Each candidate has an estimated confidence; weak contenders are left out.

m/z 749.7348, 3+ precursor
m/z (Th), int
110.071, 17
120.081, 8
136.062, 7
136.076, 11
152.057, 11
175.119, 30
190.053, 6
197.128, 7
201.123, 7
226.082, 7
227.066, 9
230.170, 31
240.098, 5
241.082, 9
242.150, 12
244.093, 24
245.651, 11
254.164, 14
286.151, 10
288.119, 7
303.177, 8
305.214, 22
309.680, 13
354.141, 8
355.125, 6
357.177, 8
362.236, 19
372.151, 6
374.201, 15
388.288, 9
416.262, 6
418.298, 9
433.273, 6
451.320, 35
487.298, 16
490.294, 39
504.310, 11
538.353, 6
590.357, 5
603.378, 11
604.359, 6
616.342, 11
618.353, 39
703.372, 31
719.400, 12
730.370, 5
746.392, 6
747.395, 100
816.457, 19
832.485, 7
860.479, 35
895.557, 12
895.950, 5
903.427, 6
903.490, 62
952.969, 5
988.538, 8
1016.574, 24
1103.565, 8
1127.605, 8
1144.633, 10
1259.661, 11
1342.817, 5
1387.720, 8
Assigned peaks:
ion	m/z
y1 +R	175.119
y2 +Q	303.177
y3 +L	416.262
y4 +A	487.298
y5 +E	616.342
y6 +S	703.372
y7 +L	816.457
y8 +S	903.490
y9 +L	1016.574
y10 +Q	1144.633
y11 +D	1259.661
y12 +Q	1387.720
b1 +[TMTpro]-G	362.236
b2 +Q	490.294
b3 +Q	618.353
b4 +E	747.395
b5 +I	860.479
b6 +Q	988.538
b7 +D	1103.565
y2-NH3	286.151
y10-NH3	1127.605
b4-NH3	730.370
a3	590.357
a4	719.400
a5	832.485
internal-LS	201.123
internal-IQ	242.150
internal-QD	244.093
internal-SEA	288.119
internal-IQD	357.177
internal-QDQ	372.151
tag ion	305.214
Candidate: [TMTpro]-GQQEIQDQLSLSEALQR, probability 99%
Molecular formula: C88[13C]7H160N26[15N]2O34; Calculated mass: 2246.1827 Da; Precursor error: -0.1 ppm; Matched intensity: 65%; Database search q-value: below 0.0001; From protein: Interferon-induced GTP-binding protein Mx1 (MX1, P20591); Organism: Homo sapiens; Measured neutral mass: 2246.183 Da; Residues whose order the peaks leave open: none

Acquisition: The biological source of the sample is Homo sapiens. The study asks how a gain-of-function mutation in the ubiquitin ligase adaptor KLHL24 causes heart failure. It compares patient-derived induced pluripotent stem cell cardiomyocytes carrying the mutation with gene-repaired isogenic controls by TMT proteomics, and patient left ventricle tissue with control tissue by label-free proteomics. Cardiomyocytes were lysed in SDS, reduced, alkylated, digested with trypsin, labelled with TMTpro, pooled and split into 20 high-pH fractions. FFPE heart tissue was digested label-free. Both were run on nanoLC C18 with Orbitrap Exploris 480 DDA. The peptides result from digestion with trypsin. Setup: Orbitrap Exploris 480, HCD.